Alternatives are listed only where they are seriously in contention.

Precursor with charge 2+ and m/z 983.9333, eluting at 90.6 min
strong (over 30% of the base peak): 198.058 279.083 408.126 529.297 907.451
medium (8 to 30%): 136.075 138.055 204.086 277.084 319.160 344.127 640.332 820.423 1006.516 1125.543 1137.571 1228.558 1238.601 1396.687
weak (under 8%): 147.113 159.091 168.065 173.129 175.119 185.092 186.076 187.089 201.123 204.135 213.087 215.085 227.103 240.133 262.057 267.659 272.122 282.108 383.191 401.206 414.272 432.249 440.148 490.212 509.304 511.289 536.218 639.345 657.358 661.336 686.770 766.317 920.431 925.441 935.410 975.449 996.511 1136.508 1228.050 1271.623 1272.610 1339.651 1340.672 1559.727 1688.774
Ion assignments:
mz,ion
147.113,y1+ +K
319.160,y3+ +GD
432.249,y4+ +L
529.297,y5+ +P
657.358,y6+ +Q
820.423,y7+ +Y
907.451,y8+ +S
1006.516,y9+ +V
1137.571,y10+ +M
1238.601,y11+ +T
1339.651,y12+ +T
1396.687,y13+ +G
1559.727,y14+ +Y
1688.774,y15+ +E
279.083,b2+ +MM[Oxidation]
408.126,b3+ +E
511.289,y5-H2O+
639.345,y6-H2O+
640.332,y6-NH3+
661.336,y12-H2O++
215.085,b2-CH4SO+
344.127,b3-CH4SO+
277.084,internal-M[Oxidation]E
383.191,internal-PLGD
440.148,internal-M[Oxidation]EY
136.075,imm Y
First choice: MM[Oxidation]EYGTTMVSYQPLGDK
Assignment confidence: 75%
Also possible: M[Oxidation]MEYGTTMVSYQPLGDK (20%)
Source protein: Glutamate decarboxylase 2 (Gad2, P48320)
Location: 537-553
Species: Mus musculus
Observed mass: 1965.852 Da

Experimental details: Species sampled: Mus musculus. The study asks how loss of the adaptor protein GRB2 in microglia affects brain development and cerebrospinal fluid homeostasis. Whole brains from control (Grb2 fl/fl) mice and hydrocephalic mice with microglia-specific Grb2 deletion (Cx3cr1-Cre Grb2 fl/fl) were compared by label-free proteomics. The sample: material: whole brain; genotype: wild type (Grb2 fl/fl control). Proteolytic enzyme: trypsin. Setup: Q Exactive Plus, HCD.